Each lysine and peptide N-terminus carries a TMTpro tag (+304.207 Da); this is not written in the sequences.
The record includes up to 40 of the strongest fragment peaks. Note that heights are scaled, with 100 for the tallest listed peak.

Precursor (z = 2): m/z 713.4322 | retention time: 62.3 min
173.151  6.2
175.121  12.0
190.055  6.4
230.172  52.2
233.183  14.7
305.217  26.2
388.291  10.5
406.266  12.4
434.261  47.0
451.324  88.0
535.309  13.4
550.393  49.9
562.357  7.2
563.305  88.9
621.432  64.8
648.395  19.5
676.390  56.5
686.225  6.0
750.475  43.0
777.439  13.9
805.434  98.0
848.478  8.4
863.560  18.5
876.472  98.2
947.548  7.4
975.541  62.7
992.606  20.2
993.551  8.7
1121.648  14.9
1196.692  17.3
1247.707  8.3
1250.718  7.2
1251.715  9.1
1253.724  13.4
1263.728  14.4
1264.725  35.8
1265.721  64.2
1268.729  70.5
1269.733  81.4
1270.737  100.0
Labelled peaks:
m/z 305.217: tag ion
m/z 406.266: a1
m/z 434.261: b1
m/z 451.324: y1
m/z 535.309: a2
m/z 550.393: y2
m/z 563.305: b2
m/z 621.432: y3
m/z 648.395: a3
m/z 676.390: b3
m/z 750.475: y4
m/z 777.439: a4
m/z 805.434: b4
m/z 848.478: a5
m/z 863.560: y5
m/z 876.472: b5
m/z 947.548: a6
m/z 975.541: b6
m/z 992.606: y6
Call: EEIEAVK
Conf.: 85%
Could also be: EELEAVK (15%)
These differ only by I and L, which have the same mass.
Mods: only the fixed ones | Theoretical neutral mass: 1424.8372 Da | Mass error: +8.9 ppm | Intensity explained: 60% | Bond coverage: 6 of 6 | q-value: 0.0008 | Order not shown by the fragments: none

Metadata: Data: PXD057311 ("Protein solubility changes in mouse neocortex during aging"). In terms of species, the sample is from Mus musculus. Sample conditions: run type: fraction series; material: neocortex; fraction: basic pH fraction 42. Digestion of the proteins employed trypsin. Mass spectrometer: Orbitrap Exploris 480. Fragmentation method: HCD.